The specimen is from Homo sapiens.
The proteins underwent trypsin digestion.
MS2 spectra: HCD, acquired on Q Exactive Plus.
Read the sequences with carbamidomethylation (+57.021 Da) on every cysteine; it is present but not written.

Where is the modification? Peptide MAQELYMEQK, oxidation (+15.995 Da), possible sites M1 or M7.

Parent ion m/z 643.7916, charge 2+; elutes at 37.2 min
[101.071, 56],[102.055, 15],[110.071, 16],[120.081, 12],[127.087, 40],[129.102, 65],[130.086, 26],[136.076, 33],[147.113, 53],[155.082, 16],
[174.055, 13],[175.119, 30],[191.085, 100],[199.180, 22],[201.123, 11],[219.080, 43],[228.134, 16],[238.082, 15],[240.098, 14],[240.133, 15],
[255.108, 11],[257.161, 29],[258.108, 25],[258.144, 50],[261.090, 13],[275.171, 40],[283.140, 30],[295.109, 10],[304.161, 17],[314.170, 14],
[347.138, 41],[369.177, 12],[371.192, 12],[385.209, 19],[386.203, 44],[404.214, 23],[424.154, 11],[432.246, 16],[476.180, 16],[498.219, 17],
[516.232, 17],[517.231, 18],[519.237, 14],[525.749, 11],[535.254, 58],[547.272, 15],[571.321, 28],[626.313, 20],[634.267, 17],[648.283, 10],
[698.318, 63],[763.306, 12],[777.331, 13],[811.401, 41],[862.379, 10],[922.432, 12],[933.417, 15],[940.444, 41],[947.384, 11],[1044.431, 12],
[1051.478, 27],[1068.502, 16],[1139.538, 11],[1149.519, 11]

The peptide is M[Oxidation]AQELYMEQK, with the modification on M1. For b2 at 219.080, y4 at 535.254 and y5 at 698.318, M1 gives a match and placement on M7 gives none.

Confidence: 99%
Peaks accounted for: 147.113 (y1 +K), 275.171 (y2 +Q), 404.214 (y3 +E), 535.254 (y4 +M), 698.318 (y5 +Y), 811.401 (y6 +L), 940.444 (y7 +E), 1068.502 (y8 +Q), 1139.538 (y9 +A), 219.080 (b2 +M[Oxidation]A), 347.138 (b3 +Q), 476.180 (b4 +E), 129.102 (y1-18), 130.086 (y1-17), 257.161 (y2-18), 258.144 (y2-17), 386.203 (y3-18), 922.432 (y7-18), 1051.478 (y8-17), 525.749 (y8-18(2+)), 155.082 (b2-64), 283.140 (b3-64), 191.085 (a2), 240.098 (internal QE-18), 258.108 (internal QE), 261.090 (internal ME), 295.109 (internal YM), 371.192 (internal QEL), 424.154 (internal YME), 101.071 (imm. Q), 102.055 (imm. E), 136.076 (imm. Y)